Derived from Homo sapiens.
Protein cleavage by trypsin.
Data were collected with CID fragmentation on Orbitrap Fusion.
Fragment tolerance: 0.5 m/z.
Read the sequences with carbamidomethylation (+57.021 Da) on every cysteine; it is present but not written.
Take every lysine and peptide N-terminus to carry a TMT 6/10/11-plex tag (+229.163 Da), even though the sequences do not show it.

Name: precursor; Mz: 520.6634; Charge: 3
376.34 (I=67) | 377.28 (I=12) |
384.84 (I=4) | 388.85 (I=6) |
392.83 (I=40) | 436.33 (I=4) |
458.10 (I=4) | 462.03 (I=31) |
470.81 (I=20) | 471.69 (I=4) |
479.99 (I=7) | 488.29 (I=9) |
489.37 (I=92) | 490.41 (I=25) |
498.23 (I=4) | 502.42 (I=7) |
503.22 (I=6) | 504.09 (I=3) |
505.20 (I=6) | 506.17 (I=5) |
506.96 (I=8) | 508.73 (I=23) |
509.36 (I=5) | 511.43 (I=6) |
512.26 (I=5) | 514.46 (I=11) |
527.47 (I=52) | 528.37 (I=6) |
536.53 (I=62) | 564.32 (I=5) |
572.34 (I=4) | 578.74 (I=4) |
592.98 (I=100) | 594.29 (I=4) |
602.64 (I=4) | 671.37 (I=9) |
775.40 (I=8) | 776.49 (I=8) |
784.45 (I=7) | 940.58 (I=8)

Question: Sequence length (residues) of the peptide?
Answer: 10 residues.

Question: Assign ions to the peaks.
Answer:
ion	m/z
y1	376.34
y2	489.37
y5	776.49
y5²⁺	388.85
b3	572.34
b4	671.37
b5	784.45
b5²⁺	392.83
b8²⁺	536.53
b9²⁺	592.98
b7-H2O	940.58
b7-H2O²⁺	470.81
b8-H2O²⁺	527.47
y1+i	377.28
y2+i	490.41

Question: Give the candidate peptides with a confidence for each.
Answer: DLNVISSLLK (prob. 0.99)

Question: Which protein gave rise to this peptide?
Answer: Rho GTPase-activating protein 21 (ARHGAP21, Q5T5U3), residues 1215 to 1224; it is shared, with other genes numbering 1.